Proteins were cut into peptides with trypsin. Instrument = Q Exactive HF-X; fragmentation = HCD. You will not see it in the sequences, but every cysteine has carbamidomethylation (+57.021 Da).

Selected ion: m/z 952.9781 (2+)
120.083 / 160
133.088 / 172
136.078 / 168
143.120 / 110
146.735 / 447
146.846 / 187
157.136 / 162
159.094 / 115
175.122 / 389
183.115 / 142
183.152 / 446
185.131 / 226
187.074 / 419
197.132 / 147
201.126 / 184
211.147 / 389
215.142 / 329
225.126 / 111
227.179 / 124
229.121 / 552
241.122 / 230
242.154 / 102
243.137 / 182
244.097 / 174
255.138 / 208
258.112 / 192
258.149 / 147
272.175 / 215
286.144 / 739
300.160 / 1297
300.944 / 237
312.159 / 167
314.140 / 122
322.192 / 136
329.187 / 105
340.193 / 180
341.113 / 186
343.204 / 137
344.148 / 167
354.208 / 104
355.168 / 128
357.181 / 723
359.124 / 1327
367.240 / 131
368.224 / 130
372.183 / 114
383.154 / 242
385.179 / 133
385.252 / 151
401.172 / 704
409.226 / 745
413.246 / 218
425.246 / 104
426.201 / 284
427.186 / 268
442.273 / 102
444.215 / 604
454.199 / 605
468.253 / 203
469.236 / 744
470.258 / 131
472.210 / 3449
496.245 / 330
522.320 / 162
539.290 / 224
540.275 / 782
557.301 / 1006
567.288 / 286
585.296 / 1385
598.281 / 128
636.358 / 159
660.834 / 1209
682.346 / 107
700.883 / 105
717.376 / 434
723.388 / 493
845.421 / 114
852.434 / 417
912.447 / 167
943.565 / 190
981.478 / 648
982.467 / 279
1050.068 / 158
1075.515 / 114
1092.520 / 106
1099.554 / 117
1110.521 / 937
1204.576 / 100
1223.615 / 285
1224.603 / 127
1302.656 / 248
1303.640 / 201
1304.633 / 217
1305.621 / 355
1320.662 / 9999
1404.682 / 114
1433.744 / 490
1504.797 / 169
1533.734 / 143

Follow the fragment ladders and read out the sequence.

Precursor neutral mass is 1903.942 Da (m/z 952.9781, charge state 2+).

y series, C-terminal end first, starting from the mass of water plus a proton (19.018):
y1 175.122: +156.104 = R
y2 322.192: +147.070 = F
y3 409.226: +87.034 = S
y5 636.358: +227.132 = maybe A + R, or L/I + N, or Q + V; order not shown
y6 723.388: +87.030 = S
y7 852.434: +129.046 = E
y8 981.478: +129.044 = E
y9 1110.521: +129.043 = E
y10 1223.615: +113.094 = L/I
y11 1320.662: +97.047 = P
y12 1433.744: +113.082 = L/I
y13 1504.797: +71.053 = A
Whole peptide (MH+) minus the last y ion: 400.15 = residues not identified by this step

The b-ion series, read from the N-terminus, with a start of 1.007 (one proton):
b? 286.144: +285.137 = maybe E + R, or V + W; order not shown
b? 401.172: +115.028 = D
b? 472.210: +71.038 = A
b? 585.296: +113.086 = L/I
b? 682.346: +97.050 = P

That gives (285.137 Da)DALPLEEES(227.132 Da)SFR; these steps do not settle the rest. Leu and Ile weigh the same, so both are written L.

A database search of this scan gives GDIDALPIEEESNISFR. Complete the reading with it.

285.137: GDI, 285.132 by calculation
227.132: NI, 227.127 by calculation
Whole peptide: calculated 1903.916 Da, measured 1903.942.

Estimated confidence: 0.99
Peak identities: y1 (175.122) | y2 (322.192) | y3 (409.226) | y5 (636.358) | y6 (723.388) | y7 (852.434) | y8 (981.478) | y9 (1110.521) | y10 (1223.615) | y11 (1320.662) | y11²⁺ (660.834) | y12 (1433.744) | y12²⁺ (717.376) | y13 (1504.797) | b3 (286.144) | b4 (401.172) | b5 (472.210) | b6 (585.296) | b7 (682.346) | y9-H2O (1092.520) | y11-H2O (1302.656) | y11-NH3 (1303.640) | b5-H2O (454.199) | b6-H2O (567.288) | a3 (258.149) | a5 (444.215) | a6 (557.301) | int. AL-CO (157.136) | int. IS-H2O (183.115) | int. LP-CO (183.152) | int. AL (185.131) | int. DA (187.074) | int. IS (201.126) | int. LP (211.147) | int. IE-CO (215.142) | int. IE-H2O (225.126) | int. DI (229.121) | int. IE (243.137) | int. IDA (300.160) | int. PIE (340.193) | int. DID (344.148) | int. IEE (372.183) | int. IDAL (413.246) | int. PIEE (469.236) | int. PIEEE (598.281) | imm. F (120.083) | y11-NH3 isotope (1304.633)